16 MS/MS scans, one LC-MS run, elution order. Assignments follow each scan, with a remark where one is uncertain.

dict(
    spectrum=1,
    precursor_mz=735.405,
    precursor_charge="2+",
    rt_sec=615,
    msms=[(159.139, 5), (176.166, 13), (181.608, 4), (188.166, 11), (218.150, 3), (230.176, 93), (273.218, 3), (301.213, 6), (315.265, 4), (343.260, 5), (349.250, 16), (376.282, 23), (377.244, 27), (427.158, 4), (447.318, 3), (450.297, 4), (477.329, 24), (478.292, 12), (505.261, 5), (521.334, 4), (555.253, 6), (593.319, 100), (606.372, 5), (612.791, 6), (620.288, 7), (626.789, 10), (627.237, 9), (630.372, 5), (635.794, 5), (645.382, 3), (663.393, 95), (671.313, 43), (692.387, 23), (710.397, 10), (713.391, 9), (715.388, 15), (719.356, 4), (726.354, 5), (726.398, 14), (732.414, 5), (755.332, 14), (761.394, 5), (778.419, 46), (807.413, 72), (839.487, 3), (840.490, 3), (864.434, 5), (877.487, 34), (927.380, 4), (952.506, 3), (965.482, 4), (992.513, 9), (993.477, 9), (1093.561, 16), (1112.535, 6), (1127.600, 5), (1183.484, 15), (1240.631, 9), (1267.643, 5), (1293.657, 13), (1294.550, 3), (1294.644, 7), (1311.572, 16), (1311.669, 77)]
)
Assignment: [TMT6plex]-FTDVN[Deamidated]GETK[TMT6plex]
P(correct): 99%
Intensity explained: 53%; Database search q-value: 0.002
Explained peaks: 349.250 -> a1, 376.282 -> y1, 377.244 -> b1, 450.297 -> a2, 477.329 -> y2, 478.292 -> b2, 593.319 -> b3, 606.372 -> y3, 645.382 -> y4-H2O, 663.393 -> y4, 692.387 -> b4, 726.398 -> precursor-H2O 2+, 761.394 -> y5-NH3, 778.419 -> y5, 807.413 -> b5, 864.434 -> b6, 877.487 -> y6, 965.482 -> a7, 992.513 -> y7, 993.477 -> b7, 1093.561 -> y8

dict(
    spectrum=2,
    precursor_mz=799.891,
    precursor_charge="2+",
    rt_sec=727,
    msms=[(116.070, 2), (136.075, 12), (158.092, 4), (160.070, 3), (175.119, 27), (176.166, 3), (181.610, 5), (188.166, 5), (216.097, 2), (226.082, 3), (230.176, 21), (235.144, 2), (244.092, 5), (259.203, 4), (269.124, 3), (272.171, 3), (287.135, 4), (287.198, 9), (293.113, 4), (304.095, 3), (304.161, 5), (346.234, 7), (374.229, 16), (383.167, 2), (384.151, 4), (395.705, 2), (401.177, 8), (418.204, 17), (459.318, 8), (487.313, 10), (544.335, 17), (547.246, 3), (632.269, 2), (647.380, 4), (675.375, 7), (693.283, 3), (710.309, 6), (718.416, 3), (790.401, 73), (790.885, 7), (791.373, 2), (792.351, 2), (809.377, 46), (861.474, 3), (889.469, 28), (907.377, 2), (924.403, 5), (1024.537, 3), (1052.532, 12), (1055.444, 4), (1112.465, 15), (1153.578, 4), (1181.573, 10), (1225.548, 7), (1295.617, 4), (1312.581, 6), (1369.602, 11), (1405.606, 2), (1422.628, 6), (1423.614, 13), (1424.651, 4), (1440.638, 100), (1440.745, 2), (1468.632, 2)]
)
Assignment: [TMT6plex]-GSLGMDVYENER
P(correct): 99%
Intensity explained: 57%; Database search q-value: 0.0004
Explained peaks: 136.075 -> imm(Y), 158.092 -> y1-NH3, 175.119 -> y1, 216.097 -> int(EN-CO), 226.082 -> int(EN-H2O), 244.092 -> int(EN), 287.135 -> y2-NH3, 293.113 -> int(YE), 304.095 -> int(GMD), 304.161 -> y2, 401.177 -> y3-NH3, 418.204 -> y3, 547.246 -> y4, 675.375 -> b5, 693.283 -> y5-NH3, 710.309 -> y5, 790.401 -> b6, 790.885 -> precursor-H2O 2+, 791.373 -> precursor-NH3 2+, 792.351 -> y6-NH3, 809.377 -> y6, 861.474 -> a7, 889.469 -> b7, 907.377 -> y7-NH3, 924.403 -> y7, 1024.537 -> a8, 1052.532 -> b8, 1055.444 -> y8, 1112.465 -> y9, 1153.578 -> a9, 1181.573 -> b9, 1225.548 -> y10, 1295.617 -> b10, 1312.581 -> y11, 1424.651 -> b11

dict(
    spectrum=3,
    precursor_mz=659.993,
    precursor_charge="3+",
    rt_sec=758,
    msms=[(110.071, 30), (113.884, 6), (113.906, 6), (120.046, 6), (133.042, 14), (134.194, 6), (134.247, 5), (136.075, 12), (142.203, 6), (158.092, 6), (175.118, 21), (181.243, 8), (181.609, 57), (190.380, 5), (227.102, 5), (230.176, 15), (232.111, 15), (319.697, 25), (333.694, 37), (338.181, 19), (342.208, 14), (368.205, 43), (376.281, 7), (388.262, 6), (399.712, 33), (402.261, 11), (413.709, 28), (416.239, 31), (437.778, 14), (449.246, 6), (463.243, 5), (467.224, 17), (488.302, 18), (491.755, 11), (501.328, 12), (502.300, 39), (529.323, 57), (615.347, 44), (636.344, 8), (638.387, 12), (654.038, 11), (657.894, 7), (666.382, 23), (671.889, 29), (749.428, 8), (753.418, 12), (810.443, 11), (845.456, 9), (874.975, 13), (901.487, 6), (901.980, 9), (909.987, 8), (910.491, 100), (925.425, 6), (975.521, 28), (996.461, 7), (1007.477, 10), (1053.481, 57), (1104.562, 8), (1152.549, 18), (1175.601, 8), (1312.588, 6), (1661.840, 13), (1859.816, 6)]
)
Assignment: [TMT6plex]-GELHC[Carbamidomethyl]VGAT[Formyl]TLDEYR
P(correct): 45%
Other contenders: [TMT6plex]-GELHC[Carbamidomethyl]VGATT[Formyl]LDEYR - 45%
The fragments leave the site open.
Explained peaks (top candidate): 110.071 -> imm(H), 133.042 -> imm(C(cam)), 136.075 -> imm(Y), 158.092 -> y1-NH3, 175.118 -> y1, 333.694 -> b4 2+, 338.181 -> y2, 413.709 -> b5 2+, 416.239 -> b2, 463.243 -> b6 2+, 467.224 -> y3, 491.755 -> b7 2+, 501.328 -> a3, 529.323 -> b3, 638.387 -> a4, 666.382 -> b4, 925.425 -> y7, 996.461 -> y8, 1053.481 -> y9, 1152.549 -> y10, 1312.588 -> y11

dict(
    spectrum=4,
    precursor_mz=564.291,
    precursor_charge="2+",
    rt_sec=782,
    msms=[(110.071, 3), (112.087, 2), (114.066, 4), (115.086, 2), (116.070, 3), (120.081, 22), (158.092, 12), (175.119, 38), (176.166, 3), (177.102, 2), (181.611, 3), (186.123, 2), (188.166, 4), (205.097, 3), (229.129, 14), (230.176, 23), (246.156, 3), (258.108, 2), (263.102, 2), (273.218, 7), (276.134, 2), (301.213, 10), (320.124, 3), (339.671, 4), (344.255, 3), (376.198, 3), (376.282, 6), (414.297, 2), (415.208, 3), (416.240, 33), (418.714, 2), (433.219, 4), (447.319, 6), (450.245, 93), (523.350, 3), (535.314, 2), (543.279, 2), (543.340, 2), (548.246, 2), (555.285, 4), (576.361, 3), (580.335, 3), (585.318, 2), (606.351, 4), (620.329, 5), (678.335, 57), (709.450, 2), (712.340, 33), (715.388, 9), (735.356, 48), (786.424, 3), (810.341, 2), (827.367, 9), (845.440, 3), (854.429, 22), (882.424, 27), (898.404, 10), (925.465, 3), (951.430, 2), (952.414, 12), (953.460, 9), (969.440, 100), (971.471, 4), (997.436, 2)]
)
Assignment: [TMT6plex]-ADFDGFAR
P(correct): 98%
Intensity explained: 65%; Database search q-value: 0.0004
Explained peaks: 112.087 -> imm(R-NH3), 120.081 -> imm(F), 158.092 -> y1-NH3, 175.119 -> y1, 177.102 -> int(GF-CO), 205.097 -> int(GF), 229.129 -> y2-NH3, 246.156 -> y2, 263.102 -> int(DF), 276.134 -> int(GFA), 301.213 -> b1, 320.124 -> int(FDG), 376.198 -> y3-NH3, 416.240 -> b2, 433.219 -> y4-NH3, 450.245 -> y4, 535.314 -> a3, 548.246 -> y5-NH3, 555.285 -> precursor-H2O 2+, 678.335 -> b4, 712.340 -> y6, 735.356 -> b5, 810.341 -> y7-NH3, 827.367 -> y7, 854.429 -> a6, 882.424 -> b6, 925.465 -> a7, 953.460 -> b7

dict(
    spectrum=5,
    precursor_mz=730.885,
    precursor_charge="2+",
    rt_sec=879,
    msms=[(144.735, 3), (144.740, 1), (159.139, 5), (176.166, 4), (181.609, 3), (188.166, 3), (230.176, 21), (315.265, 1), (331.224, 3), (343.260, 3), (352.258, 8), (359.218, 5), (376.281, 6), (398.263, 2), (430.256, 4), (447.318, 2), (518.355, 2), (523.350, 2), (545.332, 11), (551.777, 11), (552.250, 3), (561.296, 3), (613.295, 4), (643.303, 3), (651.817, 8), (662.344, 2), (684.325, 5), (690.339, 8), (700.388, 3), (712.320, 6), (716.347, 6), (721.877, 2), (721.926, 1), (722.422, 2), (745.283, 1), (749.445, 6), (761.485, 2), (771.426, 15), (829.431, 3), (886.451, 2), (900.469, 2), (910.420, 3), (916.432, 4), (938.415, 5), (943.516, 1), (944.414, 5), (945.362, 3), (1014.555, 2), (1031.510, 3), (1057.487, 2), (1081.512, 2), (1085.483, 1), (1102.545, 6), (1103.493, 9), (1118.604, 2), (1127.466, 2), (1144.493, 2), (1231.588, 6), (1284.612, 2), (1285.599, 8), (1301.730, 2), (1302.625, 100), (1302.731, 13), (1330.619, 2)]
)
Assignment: [TMT6plex]-EAMEPEFK[TMT6plex] and a sodium ion in place of a proton (+21.982 Da), position not fixed by the fragments
P(correct): 90%
Explained peaks: 331.224 -> a1, 359.218 -> b1, 376.281 -> y1, 430.256 -> b2, 523.350 -> y2, 551.777 -> y7 2+, 561.296 -> b3, 662.344 -> a4, 690.339 -> b4, 721.877 -> precursor-H2O 2+, 771.426 -> y4, 900.469 -> y5, 910.420 -> a6, 938.415 -> b6, 1031.510 -> y6, 1057.487 -> a7, 1085.483 -> b7, 1102.545 -> y7

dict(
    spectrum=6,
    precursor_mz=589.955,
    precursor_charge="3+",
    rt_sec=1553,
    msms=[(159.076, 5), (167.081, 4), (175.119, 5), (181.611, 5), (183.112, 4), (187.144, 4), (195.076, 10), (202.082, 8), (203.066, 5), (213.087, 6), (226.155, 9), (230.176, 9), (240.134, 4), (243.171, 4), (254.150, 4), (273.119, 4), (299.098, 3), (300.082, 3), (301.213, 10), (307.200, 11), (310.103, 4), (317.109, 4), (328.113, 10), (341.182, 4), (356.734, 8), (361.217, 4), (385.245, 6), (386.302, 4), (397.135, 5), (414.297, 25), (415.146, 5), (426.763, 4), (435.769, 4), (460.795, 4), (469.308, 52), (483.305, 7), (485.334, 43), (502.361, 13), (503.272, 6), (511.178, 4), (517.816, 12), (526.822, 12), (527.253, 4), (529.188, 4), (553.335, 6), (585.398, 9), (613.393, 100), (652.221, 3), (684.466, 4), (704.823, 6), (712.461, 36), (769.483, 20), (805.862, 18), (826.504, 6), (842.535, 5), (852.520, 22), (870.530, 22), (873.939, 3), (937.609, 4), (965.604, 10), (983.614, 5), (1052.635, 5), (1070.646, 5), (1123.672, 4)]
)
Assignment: no reliable match

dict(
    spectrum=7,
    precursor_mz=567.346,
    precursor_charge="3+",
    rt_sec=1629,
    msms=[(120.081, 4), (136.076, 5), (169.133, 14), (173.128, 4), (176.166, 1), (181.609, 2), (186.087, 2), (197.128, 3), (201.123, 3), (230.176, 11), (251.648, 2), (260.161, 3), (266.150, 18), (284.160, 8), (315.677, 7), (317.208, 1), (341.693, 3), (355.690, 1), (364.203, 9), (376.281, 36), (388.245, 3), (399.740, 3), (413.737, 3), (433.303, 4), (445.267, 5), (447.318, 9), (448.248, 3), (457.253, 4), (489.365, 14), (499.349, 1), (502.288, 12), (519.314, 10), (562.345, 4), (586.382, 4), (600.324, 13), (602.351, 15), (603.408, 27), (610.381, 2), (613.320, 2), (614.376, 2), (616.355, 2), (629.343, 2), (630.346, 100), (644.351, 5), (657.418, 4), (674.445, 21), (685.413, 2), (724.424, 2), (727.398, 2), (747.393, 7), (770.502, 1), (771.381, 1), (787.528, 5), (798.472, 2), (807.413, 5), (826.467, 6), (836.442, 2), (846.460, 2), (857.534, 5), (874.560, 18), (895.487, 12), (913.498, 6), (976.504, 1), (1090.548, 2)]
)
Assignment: [TMT6plex]-SAGGQPVSLANLK[TMT6plex]
P(correct): 99%
Intensity explained: 66%; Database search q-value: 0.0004
Explained peaks: 169.133 -> int(PV-CO), 173.128 -> int(SL-CO), 186.087 -> int(GQ), 197.128 -> int(PV), 201.123 -> int(SL), 317.208 -> b1, 376.281 -> y1, 388.245 -> b2, 445.267 -> b3, 489.365 -> y2, 502.288 -> b4, 586.382 -> y3-NH3, 602.351 -> a5, 603.408 -> y3, 613.320 -> b5-NH3, 630.346 -> b5, 657.418 -> y4-NH3, 674.445 -> y4, 727.398 -> b6, 770.502 -> y5-NH3, 787.528 -> y5, 798.472 -> a7, 826.467 -> b7, 857.534 -> y6-NH3, 874.560 -> y6, 895.487 -> b8-H2O, 913.498 -> b8

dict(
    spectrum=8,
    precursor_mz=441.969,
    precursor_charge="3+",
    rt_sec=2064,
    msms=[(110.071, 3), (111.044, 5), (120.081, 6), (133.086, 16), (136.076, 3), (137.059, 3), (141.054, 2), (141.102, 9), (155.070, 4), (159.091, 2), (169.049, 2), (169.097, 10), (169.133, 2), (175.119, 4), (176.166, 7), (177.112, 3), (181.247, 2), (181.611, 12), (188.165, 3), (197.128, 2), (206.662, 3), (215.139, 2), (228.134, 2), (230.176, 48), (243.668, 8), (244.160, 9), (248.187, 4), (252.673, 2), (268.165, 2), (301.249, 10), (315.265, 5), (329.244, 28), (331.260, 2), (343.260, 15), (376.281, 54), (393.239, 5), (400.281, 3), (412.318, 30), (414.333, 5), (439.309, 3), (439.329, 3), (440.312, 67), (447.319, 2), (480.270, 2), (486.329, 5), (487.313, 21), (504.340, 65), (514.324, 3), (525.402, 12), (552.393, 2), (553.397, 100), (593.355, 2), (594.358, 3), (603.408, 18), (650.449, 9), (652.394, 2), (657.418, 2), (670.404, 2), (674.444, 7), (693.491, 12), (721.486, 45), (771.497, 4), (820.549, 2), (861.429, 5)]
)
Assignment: [TMT6plex]-PILPAVQK[TMT6plex]
P(correct): 99%
Intensity explained: 66%; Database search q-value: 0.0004
Explained peaks: 141.102 -> int(PA-CO), 169.097 -> int(PA), 228.134 -> int(VQ), 244.160 -> y2-NH3 2+, 252.673 -> y2 2+, 376.281 -> y1, 412.318 -> a2, 440.312 -> b2, 486.329 -> y2-H2O, 487.313 -> y2-NH3, 504.340 -> y2, 525.402 -> a3, 553.397 -> b3, 603.408 -> y3, 650.449 -> b4, 657.418 -> y4-NH3, 674.444 -> y4, 693.491 -> a5, 721.486 -> b5, 771.497 -> y5, 820.549 -> b6

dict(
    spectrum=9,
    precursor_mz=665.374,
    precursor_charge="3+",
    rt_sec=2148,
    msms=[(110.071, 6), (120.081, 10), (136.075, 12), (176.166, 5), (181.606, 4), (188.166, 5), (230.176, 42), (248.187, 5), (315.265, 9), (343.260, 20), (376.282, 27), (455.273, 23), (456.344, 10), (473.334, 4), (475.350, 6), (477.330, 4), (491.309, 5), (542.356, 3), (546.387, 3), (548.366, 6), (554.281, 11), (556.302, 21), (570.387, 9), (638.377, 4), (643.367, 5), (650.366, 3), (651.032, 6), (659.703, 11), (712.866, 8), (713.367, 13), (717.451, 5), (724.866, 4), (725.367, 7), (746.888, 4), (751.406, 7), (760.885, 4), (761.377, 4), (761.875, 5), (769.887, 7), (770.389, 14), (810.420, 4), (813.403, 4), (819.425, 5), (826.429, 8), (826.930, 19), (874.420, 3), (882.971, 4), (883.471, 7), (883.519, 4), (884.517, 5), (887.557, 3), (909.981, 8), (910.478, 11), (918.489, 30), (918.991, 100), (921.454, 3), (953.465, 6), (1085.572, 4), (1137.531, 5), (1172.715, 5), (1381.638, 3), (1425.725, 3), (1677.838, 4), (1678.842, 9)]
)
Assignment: not identified

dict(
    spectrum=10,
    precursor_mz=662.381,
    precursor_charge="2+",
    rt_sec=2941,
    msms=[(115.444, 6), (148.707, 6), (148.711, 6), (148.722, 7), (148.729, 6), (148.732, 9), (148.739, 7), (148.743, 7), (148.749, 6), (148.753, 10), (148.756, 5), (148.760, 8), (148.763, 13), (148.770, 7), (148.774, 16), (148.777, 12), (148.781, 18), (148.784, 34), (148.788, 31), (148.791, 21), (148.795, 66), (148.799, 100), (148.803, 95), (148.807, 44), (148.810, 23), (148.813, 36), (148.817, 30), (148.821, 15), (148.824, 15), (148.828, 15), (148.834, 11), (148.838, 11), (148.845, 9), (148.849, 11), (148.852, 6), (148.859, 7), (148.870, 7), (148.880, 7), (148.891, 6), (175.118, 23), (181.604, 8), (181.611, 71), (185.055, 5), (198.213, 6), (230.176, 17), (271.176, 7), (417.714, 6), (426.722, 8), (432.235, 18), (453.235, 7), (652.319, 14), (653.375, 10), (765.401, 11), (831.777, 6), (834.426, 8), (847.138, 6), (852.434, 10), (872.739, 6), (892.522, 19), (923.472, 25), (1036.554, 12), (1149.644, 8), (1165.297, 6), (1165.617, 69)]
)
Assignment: [TMT6plex]-SDGYISALLR
P(correct): 90%
Intensity explained: 15%; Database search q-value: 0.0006
Explained peaks: 175.118 -> y1, 271.176 -> y2-NH3, 432.235 -> b2, 652.319 -> b4, 653.375 -> precursor-H2O 2+, 765.401 -> b5, 834.426 -> b6-H2O, 852.434 -> b6, 892.522 -> y8, 923.472 -> b7, 1036.554 -> b8, 1149.644 -> b9

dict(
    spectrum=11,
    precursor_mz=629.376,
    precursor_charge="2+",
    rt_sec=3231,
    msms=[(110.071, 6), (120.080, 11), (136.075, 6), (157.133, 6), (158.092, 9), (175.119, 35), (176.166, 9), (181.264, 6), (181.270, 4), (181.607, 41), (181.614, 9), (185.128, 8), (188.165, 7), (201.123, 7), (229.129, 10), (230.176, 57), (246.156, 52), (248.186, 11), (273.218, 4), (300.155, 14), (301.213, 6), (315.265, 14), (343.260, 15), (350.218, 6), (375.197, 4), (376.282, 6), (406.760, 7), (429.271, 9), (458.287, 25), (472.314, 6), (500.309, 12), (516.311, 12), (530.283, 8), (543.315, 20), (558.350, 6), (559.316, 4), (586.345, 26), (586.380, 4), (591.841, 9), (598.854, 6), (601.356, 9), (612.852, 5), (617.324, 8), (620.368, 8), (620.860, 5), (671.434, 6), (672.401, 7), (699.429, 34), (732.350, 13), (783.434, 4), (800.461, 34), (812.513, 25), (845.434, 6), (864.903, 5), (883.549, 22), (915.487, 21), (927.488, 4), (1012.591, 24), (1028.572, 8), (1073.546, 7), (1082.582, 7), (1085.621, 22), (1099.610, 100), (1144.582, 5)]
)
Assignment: [TMT6plex]-IDQLLAEAR
P(correct): 99%
Intensity explained: 45%; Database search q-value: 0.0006
Explained peaks: 157.133 -> int(LA-CO), 158.092 -> y1-NH3, 175.119 -> y1, 185.128 -> int(LA), 229.129 -> y2-NH3, 246.156 -> y2, 315.265 -> a1, 343.260 -> b1, 375.197 -> y3, 458.287 -> b2, 558.350 -> a3, 559.316 -> y5, 586.345 -> b3, 620.368 -> precursor-H2O 2+, 620.860 -> precursor-NH3 2+, 671.434 -> a4, 672.401 -> y6, 699.429 -> b4, 783.434 -> y7-NH3, 800.461 -> y7, 812.513 -> b5, 883.549 -> b6, 915.487 -> y8, 1012.591 -> b7

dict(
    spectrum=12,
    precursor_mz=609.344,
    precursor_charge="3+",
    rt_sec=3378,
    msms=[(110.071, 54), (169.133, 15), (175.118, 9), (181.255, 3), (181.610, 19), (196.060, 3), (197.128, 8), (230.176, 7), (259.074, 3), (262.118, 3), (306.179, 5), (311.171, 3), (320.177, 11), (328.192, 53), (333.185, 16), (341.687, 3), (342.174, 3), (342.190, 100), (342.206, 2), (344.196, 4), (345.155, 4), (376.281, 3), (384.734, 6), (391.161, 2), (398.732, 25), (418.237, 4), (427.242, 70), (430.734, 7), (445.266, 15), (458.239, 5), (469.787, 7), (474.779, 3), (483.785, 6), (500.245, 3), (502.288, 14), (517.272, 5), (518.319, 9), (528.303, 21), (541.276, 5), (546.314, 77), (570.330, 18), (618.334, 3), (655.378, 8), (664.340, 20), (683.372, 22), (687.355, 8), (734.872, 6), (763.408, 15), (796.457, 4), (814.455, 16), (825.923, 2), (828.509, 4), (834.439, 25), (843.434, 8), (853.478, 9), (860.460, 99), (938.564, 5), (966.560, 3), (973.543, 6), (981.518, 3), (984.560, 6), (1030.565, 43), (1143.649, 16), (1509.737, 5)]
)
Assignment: [TMT6plex]-GGTTHLGLPVFNT[Formyl]VR
P(correct): 85%
Intensity explained: 73%; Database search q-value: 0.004
Explained peaks: 110.071 -> imm(H), 169.133 -> int(PV-CO), 175.118 -> y1, 197.128 -> int(PV), 262.118 -> int(FN), 333.185 -> b5-H2O 2+, 342.190 -> b5 2+, 344.196 -> int(PVF), 391.161 -> int(FNT[Formyl]), 398.732 -> b6 2+, 418.237 -> b7-H2O 2+, 427.242 -> b7 2+, 430.734 -> y7 2+, 445.266 -> b3, 458.239 -> int(PVFN), 474.779 -> b8-H2O 2+, 483.785 -> b8 2+, 500.245 -> y4-NH3, 517.272 -> y4, 528.303 -> b4-H2O, 546.314 -> b4, 655.378 -> b11 2+, 664.340 -> y5, 683.372 -> b5, 763.408 -> y6, 796.457 -> b6, 843.434 -> y7-NH3, 853.478 -> b7, 860.460 -> y7, 938.564 -> a8, 966.560 -> b8, 973.543 -> y8, 1030.565 -> y9, 1143.649 -> y10

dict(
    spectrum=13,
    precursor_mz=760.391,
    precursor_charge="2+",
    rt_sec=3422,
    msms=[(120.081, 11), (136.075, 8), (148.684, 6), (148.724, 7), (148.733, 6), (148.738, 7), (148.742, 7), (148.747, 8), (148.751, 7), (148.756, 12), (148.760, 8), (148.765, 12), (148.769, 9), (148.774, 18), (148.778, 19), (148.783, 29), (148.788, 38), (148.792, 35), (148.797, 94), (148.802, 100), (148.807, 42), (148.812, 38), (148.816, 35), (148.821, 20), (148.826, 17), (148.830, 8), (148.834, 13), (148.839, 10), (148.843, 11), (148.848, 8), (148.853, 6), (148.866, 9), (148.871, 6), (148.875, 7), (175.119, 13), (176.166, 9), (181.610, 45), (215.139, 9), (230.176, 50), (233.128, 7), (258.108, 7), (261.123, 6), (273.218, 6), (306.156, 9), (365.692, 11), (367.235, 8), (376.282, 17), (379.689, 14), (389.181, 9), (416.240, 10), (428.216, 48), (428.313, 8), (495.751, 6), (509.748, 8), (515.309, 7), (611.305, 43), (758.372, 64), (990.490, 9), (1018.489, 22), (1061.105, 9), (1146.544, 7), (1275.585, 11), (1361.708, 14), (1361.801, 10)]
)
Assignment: [TMT6plex]-HEDFPYQEIL
P(correct): 99%
Intensity explained: 20%; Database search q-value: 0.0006
Explained peaks: 120.081 -> imm(F), 136.075 -> imm(Y), 367.235 -> b1, 428.216 -> b5 2+, 509.748 -> b6 2+, 611.305 -> b3, 758.372 -> b4, 990.490 -> a6, 1018.489 -> b6, 1146.544 -> b7, 1275.585 -> b8

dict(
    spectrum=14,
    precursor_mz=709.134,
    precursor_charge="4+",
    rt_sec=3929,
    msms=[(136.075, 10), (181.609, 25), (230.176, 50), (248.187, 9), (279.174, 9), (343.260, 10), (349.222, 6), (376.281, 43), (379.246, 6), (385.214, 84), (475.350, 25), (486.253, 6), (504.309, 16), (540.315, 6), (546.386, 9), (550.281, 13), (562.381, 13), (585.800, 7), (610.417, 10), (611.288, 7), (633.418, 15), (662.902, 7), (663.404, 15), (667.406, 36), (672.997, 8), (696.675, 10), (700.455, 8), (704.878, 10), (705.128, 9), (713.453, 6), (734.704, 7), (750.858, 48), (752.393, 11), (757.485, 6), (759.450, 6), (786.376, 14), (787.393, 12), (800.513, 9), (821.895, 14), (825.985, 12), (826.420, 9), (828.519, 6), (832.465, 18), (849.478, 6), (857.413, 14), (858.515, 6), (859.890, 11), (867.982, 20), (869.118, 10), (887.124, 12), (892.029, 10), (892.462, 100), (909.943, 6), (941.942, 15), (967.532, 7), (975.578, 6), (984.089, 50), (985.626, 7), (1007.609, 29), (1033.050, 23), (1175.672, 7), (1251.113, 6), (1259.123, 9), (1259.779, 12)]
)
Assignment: no confident match

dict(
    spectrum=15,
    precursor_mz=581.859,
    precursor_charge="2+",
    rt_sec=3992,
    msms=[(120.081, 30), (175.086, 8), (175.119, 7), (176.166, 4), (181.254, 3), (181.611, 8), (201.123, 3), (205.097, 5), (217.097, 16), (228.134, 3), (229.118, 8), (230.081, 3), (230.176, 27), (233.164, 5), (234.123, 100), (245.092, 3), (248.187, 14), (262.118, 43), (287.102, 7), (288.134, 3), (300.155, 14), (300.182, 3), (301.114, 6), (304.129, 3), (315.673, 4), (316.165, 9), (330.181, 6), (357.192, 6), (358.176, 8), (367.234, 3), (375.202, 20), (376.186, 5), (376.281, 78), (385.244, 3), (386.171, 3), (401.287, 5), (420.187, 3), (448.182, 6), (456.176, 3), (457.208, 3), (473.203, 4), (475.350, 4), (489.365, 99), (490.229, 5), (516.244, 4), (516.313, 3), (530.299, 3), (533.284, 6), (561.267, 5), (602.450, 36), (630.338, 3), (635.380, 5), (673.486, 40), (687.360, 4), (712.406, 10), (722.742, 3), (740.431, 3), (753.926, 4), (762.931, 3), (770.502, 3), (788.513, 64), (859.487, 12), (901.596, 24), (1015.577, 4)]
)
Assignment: NFIDAIIK[TMT6plex]
P(correct): 99%
Intensity explained: 72%; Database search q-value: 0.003
Explained peaks: 120.081 -> imm(F), 201.123 -> int(ID-CO), 229.118 -> int(ID), 234.123 -> a2, 245.092 -> b2-NH3, 262.118 -> b2, 300.155 -> int(IDA), 357.192 -> b3-H2O, 358.176 -> b3-NH3, 375.202 -> b3, 376.186 -> int(FID), 376.281 -> y1, 473.203 -> b4-NH3, 489.365 -> y2, 490.229 -> b4, 516.313 -> y7-NH3 2+, 561.267 -> b5, 602.450 -> y3, 673.486 -> y4, 770.502 -> y5-H2O, 788.513 -> y5, 901.596 -> y6

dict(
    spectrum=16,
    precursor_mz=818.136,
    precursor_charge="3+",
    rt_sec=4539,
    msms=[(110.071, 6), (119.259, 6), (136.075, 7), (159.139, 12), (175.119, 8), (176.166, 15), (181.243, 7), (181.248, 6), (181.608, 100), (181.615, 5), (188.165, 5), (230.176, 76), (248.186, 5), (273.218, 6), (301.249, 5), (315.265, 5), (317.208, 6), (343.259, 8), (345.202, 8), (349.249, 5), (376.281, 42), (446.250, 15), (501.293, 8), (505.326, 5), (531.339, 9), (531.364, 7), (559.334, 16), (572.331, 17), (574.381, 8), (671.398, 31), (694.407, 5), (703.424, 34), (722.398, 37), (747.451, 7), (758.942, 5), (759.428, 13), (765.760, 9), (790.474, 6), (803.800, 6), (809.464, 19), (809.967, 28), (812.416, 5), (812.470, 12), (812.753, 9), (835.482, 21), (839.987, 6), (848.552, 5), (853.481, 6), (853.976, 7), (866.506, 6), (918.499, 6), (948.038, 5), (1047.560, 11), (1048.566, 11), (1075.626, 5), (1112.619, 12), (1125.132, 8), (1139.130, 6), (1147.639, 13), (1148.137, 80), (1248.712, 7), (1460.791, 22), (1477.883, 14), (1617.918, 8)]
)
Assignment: [TMT6plex]-S[Formyl]TLYLPDTAK[TMT6plex]EELEK[TMT6plex]
P(correct): 60%
Other contenders: [TMT6plex]-ST[Formyl]LYLPDTAK[TMT6plex]EELEK[TMT6plex] - 30%
The fragments leave the site open.
Explained peaks (top candidate): 136.075 -> imm(Y), 317.208 -> a1, 345.202 -> b1, 376.281 -> y1, 446.250 -> b2, 505.326 -> y2, 531.339 -> a3, 559.334 -> b3, 694.407 -> a4, 703.424 -> y8 2+, 722.398 -> b4, 747.451 -> y4, 809.464 -> y10 2+, 809.967 -> y10 2+ M+1, 812.470 -> precursor-NH3 3+, 835.482 -> b5, 853.481 -> b11 2+, 853.976 -> b11 2+ M+1, 1047.560 -> b7, 1048.566 -> b7 M+1, 1617.918 -> y10

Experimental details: The sample material stems from Escherichia coli. DH5-alpha E. coli grown in LB, lysed, trypsin-digested, TMT-labelled and multiplexed with varying carrier proteome and BSA; analysed on Orbitrap Fusion by data-dependent MS2 or SPS-MS3 with real-time search. Recorded for this sample: strain: DH5-alpha; material: cell lysate digest; medium: LB broth. The sample was digested using trypsin. Fragmentation by HCD; spectra measured on Orbitrap Fusion.